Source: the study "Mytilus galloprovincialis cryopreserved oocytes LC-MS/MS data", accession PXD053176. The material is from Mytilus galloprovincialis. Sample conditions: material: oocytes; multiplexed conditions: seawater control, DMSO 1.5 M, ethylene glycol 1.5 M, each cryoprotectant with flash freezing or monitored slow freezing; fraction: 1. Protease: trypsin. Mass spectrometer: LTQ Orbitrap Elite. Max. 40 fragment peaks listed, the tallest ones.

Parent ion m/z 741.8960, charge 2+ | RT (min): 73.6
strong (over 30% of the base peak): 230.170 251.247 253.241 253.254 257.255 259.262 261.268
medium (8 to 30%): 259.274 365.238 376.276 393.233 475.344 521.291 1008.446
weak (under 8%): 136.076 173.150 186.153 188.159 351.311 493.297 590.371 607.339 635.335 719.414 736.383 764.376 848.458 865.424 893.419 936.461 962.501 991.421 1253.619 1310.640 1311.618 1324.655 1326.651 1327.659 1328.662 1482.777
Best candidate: (tmt)-YQNEEDVK(tmt), probability 99%
Molecular formula: C59[13C]8H105N13[15N]2O22
Monoisotopic mass: 1481.7768 Da
Matched intensity: 35%
Cleavages seen: 7 of 7
Protein match: ATP-citrate synthase (MGAL_10B008351, A0A8B6DV70)
Position in protein: 690-697
Order not fixed by the main ion series: none
Interpreted peaks: 230.170 = intact tag, 1008.446 = b6+, 475.344 = y2+, 393.233 = b1+, 376.276 = y1+, 365.238 = a1+, 521.291 = b2+, 764.376 = b4+, 1482.777 = prec+, 736.383 = a4+, 590.371 = y3+, 893.419 = b5+, 635.335 = b3+, 493.297 = a2+, 719.414 = y4+, 848.458 = y5+, 607.339 = a3+, 962.501 = y6+, 136.076 = immonium Y, 865.424 = a5+, 991.421 = b6-NH3+